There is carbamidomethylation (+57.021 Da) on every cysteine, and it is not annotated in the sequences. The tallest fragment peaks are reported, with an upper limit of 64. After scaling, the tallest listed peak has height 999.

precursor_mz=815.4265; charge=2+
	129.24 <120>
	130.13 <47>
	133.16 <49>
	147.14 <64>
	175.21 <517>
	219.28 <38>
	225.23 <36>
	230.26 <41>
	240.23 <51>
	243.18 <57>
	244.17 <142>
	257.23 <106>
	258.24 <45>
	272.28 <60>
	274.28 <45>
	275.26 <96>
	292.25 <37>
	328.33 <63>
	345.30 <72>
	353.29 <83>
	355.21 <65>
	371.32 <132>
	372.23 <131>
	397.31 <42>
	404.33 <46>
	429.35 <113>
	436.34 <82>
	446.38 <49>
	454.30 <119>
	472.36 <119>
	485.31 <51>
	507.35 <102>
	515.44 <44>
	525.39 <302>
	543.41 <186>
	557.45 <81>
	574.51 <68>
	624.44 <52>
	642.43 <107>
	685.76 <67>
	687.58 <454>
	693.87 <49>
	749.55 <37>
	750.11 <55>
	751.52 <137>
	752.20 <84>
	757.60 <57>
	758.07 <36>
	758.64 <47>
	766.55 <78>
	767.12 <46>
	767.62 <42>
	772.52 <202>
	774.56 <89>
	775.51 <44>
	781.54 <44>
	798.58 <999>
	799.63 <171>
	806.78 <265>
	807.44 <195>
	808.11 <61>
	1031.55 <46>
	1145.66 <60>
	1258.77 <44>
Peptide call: DQQLNKQLEEEKK
Posterior probability: 99%
Not ruled out: none found
Theoretical neutral mass: 1628.8370 Da | Intensity explained: 19% | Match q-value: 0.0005 | Source protein: Involucrin (IVL, P07476) | Species: Homo sapiens | Measured neutral mass: 1628.838 Da | Order not fixed by the main ion series: K6-E10
What each peak is: 129.24 -> y1-H2O, 147.14 -> y1, 244.17 -> b2, 257.23 -> y2-H2O, 275.26 -> y2, 355.21 -> b3-NH3, 404.33 -> y3, 485.31 -> b4, 507.35 -> y8-H2O^2+, 515.44 -> y4-H2O, 757.60 -> y6-H2O, 758.07 -> y12^2+, 806.78 -> precursor-H2O^2+, 1031.55 -> y8, 1145.66 -> y9, 1258.77 -> y10

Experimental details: Biological source: Homo sapiens. Conditions of this sample: material: cervical cytology cells (ThinPrep liquid-based sample); method: Orbitrap Fusion Lumos, DDA. For digestion, trypsin was used. Fragments were measured at unit resolution, so match them within 0.5 m/z.